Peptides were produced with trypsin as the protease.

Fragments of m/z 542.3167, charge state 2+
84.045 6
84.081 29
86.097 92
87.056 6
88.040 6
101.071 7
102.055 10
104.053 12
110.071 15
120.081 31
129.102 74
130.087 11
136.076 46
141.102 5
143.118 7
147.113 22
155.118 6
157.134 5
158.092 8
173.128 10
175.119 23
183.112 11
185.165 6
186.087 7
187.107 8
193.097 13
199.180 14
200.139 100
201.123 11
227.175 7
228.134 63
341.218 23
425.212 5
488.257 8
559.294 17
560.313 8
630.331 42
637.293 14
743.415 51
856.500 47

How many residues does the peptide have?
It contains 10 residues.

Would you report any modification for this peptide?
No, none to report.

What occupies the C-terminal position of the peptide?
Arginine [R].

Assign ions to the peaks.
175.119,y1
488.257,y4
559.294,y5
630.331,y6
743.415,y7
856.500,y8
228.134,b2
341.218,b3
158.092,y1-NH3
87.056,a1
200.139,a2
186.087,internal-AN
199.180,internal-II-CO
227.175,internal-II
84.045,imm Q-NH3
86.097,imm L/I
101.071,imm Q

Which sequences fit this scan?
NIILAANQAR [99%]